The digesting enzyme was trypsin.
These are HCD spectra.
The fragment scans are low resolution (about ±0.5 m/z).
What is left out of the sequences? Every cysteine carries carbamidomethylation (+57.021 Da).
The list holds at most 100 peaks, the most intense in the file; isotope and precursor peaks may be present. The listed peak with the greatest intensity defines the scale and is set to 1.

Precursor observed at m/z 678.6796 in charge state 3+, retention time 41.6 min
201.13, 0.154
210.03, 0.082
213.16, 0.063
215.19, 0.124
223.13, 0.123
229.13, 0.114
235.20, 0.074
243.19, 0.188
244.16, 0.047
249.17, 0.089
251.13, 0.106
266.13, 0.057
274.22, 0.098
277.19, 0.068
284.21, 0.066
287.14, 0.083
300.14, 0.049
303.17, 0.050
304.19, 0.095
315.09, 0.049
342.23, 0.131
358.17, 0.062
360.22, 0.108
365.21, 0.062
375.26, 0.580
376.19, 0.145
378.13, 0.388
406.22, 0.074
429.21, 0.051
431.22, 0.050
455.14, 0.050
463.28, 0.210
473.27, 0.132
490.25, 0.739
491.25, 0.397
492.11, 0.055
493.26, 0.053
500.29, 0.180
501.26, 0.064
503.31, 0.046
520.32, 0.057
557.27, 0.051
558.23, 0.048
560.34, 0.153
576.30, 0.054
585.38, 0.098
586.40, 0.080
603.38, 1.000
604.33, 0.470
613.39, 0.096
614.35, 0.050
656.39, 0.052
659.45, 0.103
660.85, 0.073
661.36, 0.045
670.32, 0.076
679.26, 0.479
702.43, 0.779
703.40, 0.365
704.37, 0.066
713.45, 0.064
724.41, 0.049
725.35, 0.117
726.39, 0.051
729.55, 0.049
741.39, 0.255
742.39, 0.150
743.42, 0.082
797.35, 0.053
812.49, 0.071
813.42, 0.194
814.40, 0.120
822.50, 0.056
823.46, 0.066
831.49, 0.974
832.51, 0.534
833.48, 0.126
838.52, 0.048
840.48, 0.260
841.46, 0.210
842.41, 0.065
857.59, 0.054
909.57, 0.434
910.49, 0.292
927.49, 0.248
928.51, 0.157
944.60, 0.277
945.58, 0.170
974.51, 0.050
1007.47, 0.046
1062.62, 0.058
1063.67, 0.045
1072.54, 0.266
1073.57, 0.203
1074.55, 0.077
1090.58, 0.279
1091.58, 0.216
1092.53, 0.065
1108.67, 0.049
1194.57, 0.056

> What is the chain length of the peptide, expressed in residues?
18 residues in total.

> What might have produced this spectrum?
#1 ALYQHGAVSYIEVLDAER | very strong, 99%

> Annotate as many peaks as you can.
- 287.14: y2-NH3
- 304.19: y2
- 375.26: y3
- 376.19: y3 13C
- 490.25: y4
- 585.38: y5-H2O or a5
- 603.38: y5
- 604.33: y5 13C
- 613.39: b5
- 614.35: b5 13C
- 670.32: b6
- 702.43: y6
- 703.40: y6 13C
- 713.45: a7
- 724.41: b7-NH3
- 741.39: b7
- 742.39: b7 13C
- 812.49: a8
- 813.42: y7-H2O
- 822.50: b8-H2O
- 823.46: b8-NH3
- 831.49: y7
- 832.51: y7 13C
- 840.48: b8
- 927.49: b9
- 928.51: b9 13C
- 944.60: y8
- 945.58: y8 13C
- 1072.54: b10-H2O
- 1073.57: b10-H2O 13C
- 1090.58: b10
- 1091.58: b10 13C
- 1194.57: y10

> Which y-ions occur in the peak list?
y2, y3, y4, y5, y6, y7, y8 and y10.

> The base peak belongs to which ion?
m/z 603.38 is y5: the last 5 residues (LDAER), charge 1+.